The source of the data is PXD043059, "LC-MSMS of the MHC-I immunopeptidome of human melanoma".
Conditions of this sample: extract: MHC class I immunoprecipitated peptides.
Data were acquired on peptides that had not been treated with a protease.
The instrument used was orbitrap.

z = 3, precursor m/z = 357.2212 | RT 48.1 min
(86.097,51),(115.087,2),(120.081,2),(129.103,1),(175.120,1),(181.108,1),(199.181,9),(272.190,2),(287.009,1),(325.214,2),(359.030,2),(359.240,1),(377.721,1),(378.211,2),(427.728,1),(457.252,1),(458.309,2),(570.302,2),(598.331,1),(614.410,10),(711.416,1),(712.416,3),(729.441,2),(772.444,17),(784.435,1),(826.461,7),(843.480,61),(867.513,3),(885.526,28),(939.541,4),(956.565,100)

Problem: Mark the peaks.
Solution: 359.240 -> y3, 458.309 -> y4, 614.410 -> y5, 729.441 -> y6, 843.480 -> y7, 956.565 -> y8, 711.416 -> b6, 712.416 -> y6-17, 826.461 -> y7-17, 939.541 -> y8-17, 199.181 -> a2, 86.097 -> L/I immonium

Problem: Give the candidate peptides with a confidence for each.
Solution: LLNDRVLRA
ID confidence: 0.99
Not ruled out: nothing close

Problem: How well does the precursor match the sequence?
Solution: By calculation the m/z is 357.2207, which means an error of +1.3 ppm.

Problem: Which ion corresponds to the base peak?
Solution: m/z 956.565 is assigned as y8, that is, the last 8 residues (LNDRVLRA), charge 1+.

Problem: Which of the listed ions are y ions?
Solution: y3, y4, y5, y6, y7 and y8.